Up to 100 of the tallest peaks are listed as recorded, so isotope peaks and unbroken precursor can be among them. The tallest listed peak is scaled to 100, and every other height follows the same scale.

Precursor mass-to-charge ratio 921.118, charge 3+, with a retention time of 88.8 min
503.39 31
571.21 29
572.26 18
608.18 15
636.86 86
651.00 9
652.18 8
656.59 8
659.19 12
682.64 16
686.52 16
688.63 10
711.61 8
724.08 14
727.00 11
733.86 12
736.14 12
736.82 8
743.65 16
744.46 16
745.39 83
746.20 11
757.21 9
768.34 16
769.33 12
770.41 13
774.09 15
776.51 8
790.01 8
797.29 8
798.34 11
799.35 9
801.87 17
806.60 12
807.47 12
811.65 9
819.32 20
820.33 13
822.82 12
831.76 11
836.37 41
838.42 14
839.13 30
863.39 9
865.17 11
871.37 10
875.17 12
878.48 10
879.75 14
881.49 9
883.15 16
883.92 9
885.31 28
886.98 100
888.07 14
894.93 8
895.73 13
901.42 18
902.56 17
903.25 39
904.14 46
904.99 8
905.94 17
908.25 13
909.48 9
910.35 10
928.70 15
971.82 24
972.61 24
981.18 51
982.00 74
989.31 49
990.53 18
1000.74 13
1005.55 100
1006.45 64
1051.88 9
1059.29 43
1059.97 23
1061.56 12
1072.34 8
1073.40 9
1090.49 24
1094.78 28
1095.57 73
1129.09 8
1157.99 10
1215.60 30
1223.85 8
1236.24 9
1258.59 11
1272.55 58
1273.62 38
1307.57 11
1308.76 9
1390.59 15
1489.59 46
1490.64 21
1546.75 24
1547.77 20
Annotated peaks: 503.39 (y9²⁺) | 636.86 (y12²⁺) | 659.19 (b6) | 686.52 (y13²⁺) | 743.65 (y14²⁺) | 745.39 (b14²⁺) | 774.09 (b15²⁺) | 819.32 (b7) | 820.33 (b7 isotope) | 836.37 (y16²⁺) | 886.98 (y17²⁺) | 908.25 (y8) | 989.31 (b9) | 1005.55 (y9) | 1006.45 (y9 isotope) | 1051.88 (y20²⁺) | 1072.34 (b10-H2O) | 1090.49 (b10) | 1215.60 (y11) | 1223.85 (y23²⁺) | 1258.59 (b24²⁺ or b12-H2O) | 1272.55 (y12) | 1273.62 (y12 isotope) | 1390.59 (b13) | 1489.59 (b14) | 1490.64 (b14 isotope) | 1546.75 (b15) | 1547.77 (b15 isotope)
Best match: MALDDLC(+57.02)GLTGENVGPLPGYLEEAVK
Confidence: 99%
Next best: none
PTMs: carbamidomethylation on C7
Calculated mass: 2760.3350 Da
Share of listed intensity explained: 45%
Bond coverage: 11 of 25
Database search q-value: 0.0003
Residues the ladder does not order: M1-L3, D4-L6, G8-L9, G11-E12, P16-L17, G19-K26

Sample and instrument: Proteolysis was carried out with trypsin. How were the ions fragmented? By CID. Fragment m/z values are accurate only to about 0.5.